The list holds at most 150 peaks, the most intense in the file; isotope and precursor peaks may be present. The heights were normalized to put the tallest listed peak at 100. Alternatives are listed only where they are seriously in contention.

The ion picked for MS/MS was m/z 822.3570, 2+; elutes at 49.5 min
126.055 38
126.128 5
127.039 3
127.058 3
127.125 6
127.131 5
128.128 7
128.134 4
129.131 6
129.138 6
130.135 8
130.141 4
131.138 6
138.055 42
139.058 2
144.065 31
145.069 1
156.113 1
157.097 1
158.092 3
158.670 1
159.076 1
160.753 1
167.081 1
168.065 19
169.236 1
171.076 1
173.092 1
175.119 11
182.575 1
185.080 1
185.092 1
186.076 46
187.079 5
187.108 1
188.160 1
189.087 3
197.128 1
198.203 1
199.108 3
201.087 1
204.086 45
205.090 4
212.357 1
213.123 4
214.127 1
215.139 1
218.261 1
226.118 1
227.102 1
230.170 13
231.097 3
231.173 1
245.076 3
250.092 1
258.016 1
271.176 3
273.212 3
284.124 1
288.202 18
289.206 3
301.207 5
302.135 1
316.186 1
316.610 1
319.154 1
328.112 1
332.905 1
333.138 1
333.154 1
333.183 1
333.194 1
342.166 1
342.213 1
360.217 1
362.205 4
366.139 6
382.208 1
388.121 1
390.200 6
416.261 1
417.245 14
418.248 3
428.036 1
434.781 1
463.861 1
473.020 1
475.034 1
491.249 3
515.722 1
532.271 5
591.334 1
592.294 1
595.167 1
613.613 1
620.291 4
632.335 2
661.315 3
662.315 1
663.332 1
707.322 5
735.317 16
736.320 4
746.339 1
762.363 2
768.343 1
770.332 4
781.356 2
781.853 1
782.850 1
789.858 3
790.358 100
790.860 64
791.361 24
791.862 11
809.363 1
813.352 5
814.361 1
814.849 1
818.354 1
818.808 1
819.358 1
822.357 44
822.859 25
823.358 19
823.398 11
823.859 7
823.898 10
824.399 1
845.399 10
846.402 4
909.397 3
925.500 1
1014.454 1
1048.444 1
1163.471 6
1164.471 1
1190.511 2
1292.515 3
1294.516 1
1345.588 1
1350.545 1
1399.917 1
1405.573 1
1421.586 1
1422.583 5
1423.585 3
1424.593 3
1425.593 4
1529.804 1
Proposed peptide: [+229.1629]-C[+57.0215]TEDM[+15.9949]TEDELR (prob. 99%)
Mods: a TMT 6/10/11-plex tag on the N-terminus, carbamidomethylation on C1 and oxidation on M5; Calculated mass: 1642.7017 Da; Error: -1.4 ppm; Intensity explained: 58%; Protein: TAR DNA-binding protein 43 (TARDBP, Q13148); Taxon: Homo sapiens; Precursor neutral mass: 1642.699 Da
Assignments: {"790.36": "prec-CH4SO^2", "790.86": "prec-CH4SO^2 M+1", "822.36": "prec^2", "822.86": "prec^2 M+1", "791.36": "prec-CH4SO^2 M+2", "823.36": "prec^2 M+2", "288.20": "y2", "735.32": "b4", "417.25": "y3", "230.17": "whole tag", "791.86": "prec-CH4SO^2 M+3", "175.12": "y1", "845.40": "y7-CH4SO", "130.14": "reporter ion", "823.86": "prec^2 M+3", "128.13": "reporter ion", "129.13": "reporter ion", "129.14": "reporter ion", "127.13": "reporter ion", "1163.47": "b8-CH4SO", "390.20": "b1", "131.14": "reporter ion", "127.13": "reporter ion", "126.13": "reporter ion", "707.32": "a4", "532.27": "y4", "813.35": "prec-H2O^2", "130.14": "reporter ion", "846.40": "y7-CH4SO M+1", "620.29": "b3", "128.13": "reporter ion", "736.32": "b4 M+1", "362.21": "a1", "909.40": "y7", "1292.52": "b9-CH4SO", "661.32": "y5", "158.09": "y1-NH3", "271.18": "y2-NH3", "491.25": "b2", "418.25": "y3 M+1", "289.21": "y2 M+1", "762.36": "y6", "1190.51": "y10-CH4SO", "1048.44": "b7-CH4SO", "1164.47": "b8-CH4SO M+1", "592.29": "a3", "818.35": "b5-CH4SO", "231.17": "whole tag M+1", "819.36": "b5-CH4SO M+1", "662.32": "y5 M+1"}

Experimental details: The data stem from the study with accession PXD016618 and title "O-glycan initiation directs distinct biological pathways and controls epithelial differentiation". Species: Homo sapiens. Reduction, alkylation, tryptic digestion, neuraminidase desialylation, TMT10plex labelling of wild type and GALNT1/2/3 knockout clones, Jacalin lectin weak affinity enrichment, high pH fractionation; nanoLC on Orbitrap Fusion with HCD/ETD fragmentation. Experimental condition: run type: fraction series; strain: HaCaT; material: keratinocyte cell line; extract: Jacalin lectin enriched desialylated O-glycopeptides; method: TMT10plex, Orbitrap Fusion, HCD/ETD; mixed conditions: wild type, GALNT1 knockout, GALNT2 knockout, GALNT3 knockout (three clones each); fraction: high pH wash. The enzyme used for digestion was trypsin.